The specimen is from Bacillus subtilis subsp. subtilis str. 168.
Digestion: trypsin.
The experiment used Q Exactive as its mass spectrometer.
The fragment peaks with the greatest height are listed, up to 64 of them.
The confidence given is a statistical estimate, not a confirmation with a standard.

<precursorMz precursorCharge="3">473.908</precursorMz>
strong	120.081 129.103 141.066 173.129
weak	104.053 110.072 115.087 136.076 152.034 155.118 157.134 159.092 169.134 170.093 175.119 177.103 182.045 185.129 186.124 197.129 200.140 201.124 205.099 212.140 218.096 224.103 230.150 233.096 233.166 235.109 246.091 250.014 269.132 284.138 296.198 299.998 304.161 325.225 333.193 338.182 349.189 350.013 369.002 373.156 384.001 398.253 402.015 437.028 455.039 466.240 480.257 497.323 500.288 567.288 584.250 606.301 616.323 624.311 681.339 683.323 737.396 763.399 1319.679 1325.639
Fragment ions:
175.119 y(1)
338.182 y(2)
466.240 y(3)
567.288 y(4)
624.311 y(5)
737.396 y(6)
584.250 b(5)
683.323 b(6)
606.301 y(5)-H2O
104.053 immonium M
110.072 immonium H
136.076 immonium Y
What it could be:
* DM(ox)IHAVLGTQYR	99%
Mods: oxidation on M2; Formula: C61H98N18O19S; Intensity explained: 15%; Backbone bonds with an ion: 7 of 11; From protein: UDP-N-acetylmuramoyl-tripeptide--D-alanyl-D-alanine ligase (murF, P96613); Protein's organism: Bacillus subtilis